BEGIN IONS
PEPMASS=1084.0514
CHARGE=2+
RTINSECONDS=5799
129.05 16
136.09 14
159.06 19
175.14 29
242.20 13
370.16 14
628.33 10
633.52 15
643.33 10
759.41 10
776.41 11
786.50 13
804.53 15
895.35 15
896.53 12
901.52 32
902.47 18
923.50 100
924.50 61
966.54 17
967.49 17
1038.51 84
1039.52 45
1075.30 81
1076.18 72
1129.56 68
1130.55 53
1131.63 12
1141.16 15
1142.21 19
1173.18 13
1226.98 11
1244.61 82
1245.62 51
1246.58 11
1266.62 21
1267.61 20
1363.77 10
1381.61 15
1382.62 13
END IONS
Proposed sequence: LQQFLRDLDDFQSWLSR, 99%
Matched intensity: 74%
Bonds covered: 8 of 16
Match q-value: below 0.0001
Protein match: Spectrin beta chain, non-erythrocytic 1 (Sptbn1, Q62261)
Protein positions: 1064-1080
Taxon: Mus musculus
Neutral mass: 2166.088 Da
Matched peaks:
- 923.50: y7
- 1038.51: y8
- 1244.61: b10
- 1075.30: precursor-H2O 2+
- 1129.56: b9
- 924.50: y7 iso1
- 1130.55: b9 iso1
- 1245.62: b10 iso1
- 1039.52: y8 iso1
- 901.52: b7
- 175.14: y1
- 1266.62: y10
- 1267.61: y10 iso1
- 159.06: imm W
- 902.47: b7 iso1
- 1381.61: y11
- 370.16: b3
- 786.50: b6
- 1382.62: y11 iso1
- 242.20: b2
- 776.41: y6
- 759.41: y6-NH3

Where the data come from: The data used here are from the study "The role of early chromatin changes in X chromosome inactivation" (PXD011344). Sample origin: Mus musculus. The sample: strain: TX1072 female embryonic stem cell line or derived clone; material: embryonic stem cell nuclear extract; extract: anti-FLAG immunoprecipitation, on-bead digest. Proteolysis: trypsin. Instrument: Orbitrap Fusion; fragmentation: HCD. The fragment scans are low resolution (about ±0.5 m/z).